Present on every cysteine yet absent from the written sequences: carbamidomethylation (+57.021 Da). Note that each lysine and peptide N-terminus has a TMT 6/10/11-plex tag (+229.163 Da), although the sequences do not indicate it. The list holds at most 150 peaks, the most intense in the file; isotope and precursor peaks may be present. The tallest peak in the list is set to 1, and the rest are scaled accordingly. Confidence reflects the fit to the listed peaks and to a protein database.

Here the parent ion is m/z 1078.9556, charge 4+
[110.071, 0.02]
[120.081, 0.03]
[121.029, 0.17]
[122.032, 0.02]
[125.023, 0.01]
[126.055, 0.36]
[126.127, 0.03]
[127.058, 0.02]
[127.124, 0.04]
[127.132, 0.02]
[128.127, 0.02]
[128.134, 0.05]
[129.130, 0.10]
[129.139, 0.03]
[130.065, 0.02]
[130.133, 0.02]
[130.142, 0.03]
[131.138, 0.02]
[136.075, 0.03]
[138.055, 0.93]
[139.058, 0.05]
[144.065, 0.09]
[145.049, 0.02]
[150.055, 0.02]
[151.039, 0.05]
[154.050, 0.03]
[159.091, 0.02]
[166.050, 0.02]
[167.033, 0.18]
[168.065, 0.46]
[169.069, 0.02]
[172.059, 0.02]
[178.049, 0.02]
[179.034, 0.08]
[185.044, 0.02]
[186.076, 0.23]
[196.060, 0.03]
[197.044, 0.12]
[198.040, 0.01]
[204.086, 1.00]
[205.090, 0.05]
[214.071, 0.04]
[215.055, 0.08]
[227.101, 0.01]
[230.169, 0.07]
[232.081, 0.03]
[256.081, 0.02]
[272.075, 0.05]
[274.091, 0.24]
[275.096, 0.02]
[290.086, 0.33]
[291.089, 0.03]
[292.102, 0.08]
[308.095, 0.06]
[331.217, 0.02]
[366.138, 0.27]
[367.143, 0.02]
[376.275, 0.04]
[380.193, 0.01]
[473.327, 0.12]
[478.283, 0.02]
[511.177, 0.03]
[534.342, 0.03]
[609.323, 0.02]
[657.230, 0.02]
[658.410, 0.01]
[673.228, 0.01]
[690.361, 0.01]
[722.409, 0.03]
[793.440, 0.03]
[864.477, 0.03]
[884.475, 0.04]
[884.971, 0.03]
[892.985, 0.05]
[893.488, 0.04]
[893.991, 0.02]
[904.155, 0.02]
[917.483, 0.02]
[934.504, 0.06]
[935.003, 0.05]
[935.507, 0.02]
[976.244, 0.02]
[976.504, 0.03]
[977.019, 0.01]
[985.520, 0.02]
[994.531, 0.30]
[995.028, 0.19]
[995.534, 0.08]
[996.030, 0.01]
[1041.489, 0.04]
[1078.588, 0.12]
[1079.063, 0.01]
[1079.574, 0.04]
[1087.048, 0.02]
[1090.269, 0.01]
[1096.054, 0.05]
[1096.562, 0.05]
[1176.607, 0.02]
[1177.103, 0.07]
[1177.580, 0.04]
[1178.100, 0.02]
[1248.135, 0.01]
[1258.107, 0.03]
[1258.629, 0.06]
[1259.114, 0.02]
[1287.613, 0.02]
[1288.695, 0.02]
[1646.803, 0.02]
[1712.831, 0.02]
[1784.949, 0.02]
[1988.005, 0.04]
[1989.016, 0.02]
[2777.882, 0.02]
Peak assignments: 120.08 imm F, 126.13 reporter ion, 127.12 reporter ion, 127.13 reporter ion, 128.13 reporter ion, 128.13 reporter ion, 129.13 reporter ion, 129.14 reporter ion, 130.13 reporter ion, 130.14 reporter ion, 131.14 reporter ion, 138.06 HexNAc fragment oxonium, 139.06 HexNAc fragment oxonium isotope, 144.07 HexNAc fragment oxonium, 159.09 imm W, 168.07 HexNAc-2H2O oxonium, 169.07 HexNAc-2H2O oxonium isotope, 186.08 HexNAc-H2O oxonium, 204.09 HexNAc oxonium, 205.09 HexNAc oxonium isotope, 230.17 cleaved tag, 274.09 NeuAc-H2O oxonium, 275.10 NeuAc-H2O oxonium isotope, 290.09 NeuGc-H2O oxonium, 291.09 NeuGc-H2O oxonium isotope, 292.10 NeuAc oxonium, 308.10 NeuGc oxonium, 331.22 b1, 366.14 HexHexNAc oxonium, 367.14 HexHexNAc oxonium isotope, 376.28 y1, 478.28 b2, 534.34 y3, 609.32 b3, 657.23 HexHexNAcNeuAc oxonium, 722.41 b4, 793.44 b5, 864.48 b6, 892.99 Y0^2, 893.49 Y0^2 isotope, 893.99 Y0^2 2nd isotope, 994.53 Y1^2, 995.03 Y1^2 isotope, 995.53 Y1^2 2nd isotope, 996.03 Y1^2 3rd isotope, 1096.05 Y2^2, 1096.56 Y2^2 isotope, 1177.10 Y3^2, 1258.11 Y4^2, 1784.95 Y0
Top hit: TFMLAASWNGTK, glycosylated (about 2528 Da of glycan, composition uncertain), probability 90%
Precursor neutral mass: 4311.793 Da

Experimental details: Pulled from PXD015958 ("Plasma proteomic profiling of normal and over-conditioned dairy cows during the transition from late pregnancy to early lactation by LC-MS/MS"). The sample was obtained from Bos taurus. Sample details: strain: Holstein; material: blood plasma. Enzyme: trypsin. What were the spectra measured on? Q Exactive Plus.